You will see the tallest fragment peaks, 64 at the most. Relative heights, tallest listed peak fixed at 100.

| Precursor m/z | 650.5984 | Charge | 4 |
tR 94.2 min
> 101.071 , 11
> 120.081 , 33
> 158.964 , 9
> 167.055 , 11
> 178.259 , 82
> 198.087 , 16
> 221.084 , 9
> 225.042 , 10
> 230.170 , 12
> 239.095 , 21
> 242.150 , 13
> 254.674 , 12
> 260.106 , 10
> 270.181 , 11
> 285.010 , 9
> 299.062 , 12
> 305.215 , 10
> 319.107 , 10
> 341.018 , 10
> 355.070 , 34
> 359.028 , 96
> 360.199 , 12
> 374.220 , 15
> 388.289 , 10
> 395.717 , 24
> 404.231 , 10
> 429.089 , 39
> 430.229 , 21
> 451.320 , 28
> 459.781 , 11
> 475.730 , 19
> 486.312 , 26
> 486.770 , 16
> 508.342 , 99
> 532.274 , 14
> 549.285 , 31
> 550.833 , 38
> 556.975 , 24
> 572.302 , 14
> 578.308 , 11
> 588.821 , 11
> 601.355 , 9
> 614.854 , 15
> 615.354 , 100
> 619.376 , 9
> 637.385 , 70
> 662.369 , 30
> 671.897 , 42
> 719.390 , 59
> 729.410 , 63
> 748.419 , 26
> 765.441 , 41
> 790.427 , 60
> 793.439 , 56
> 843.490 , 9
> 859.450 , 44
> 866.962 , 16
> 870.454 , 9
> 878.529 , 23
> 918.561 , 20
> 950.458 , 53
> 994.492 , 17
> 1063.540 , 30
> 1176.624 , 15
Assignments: 451.320 y1; 508.342 y2; 254.674 y2^2+; 637.385 y3; 765.441 y4; 878.529 y5; 549.285 b2; 662.369 b3; 719.390 b4; 790.427 b5; 950.458 b6; 1063.540 b7; 1176.624 b8; 619.376 y3-H2O; 748.419 y4-NH3; 374.220 y4-H2O^2+; 242.150 internal LGA; 319.107 internal SAC(+57.02); 101.071 imm Q; 305.215 intact tag
Putative IDs:
1) (+304.21)-EDLGAC(+57.02)LLQSAC(+57.02)VLQEGK(+304.21), 0.99
Modifications: a TMTpro tag on the N-terminus, carbamidomethylation on C6, carbamidomethylation on C12 and a TMTpro tag on K18
Theoretical neutral mass: 2598.3643 Da
Precursor mass error: +0.1 ppm
Bonds covered: 12 of 17
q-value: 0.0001
Protein match: Cytochrome c oxidase assembly factor 5 (Coa5, Q99M07)
Protein positions: 19-36
Observed mass: 2598.364 Da
Residues the ladder does not order: E1-D2, Q9-V13

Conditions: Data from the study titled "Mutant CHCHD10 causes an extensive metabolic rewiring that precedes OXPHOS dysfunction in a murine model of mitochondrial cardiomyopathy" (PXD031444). The sample was obtained from Mus musculus. Recorded for this sample: material: heart. The digesting enzyme was trypsin. Instrument used: Orbitrap Fusion Lumos. Fragmentation used: HCD.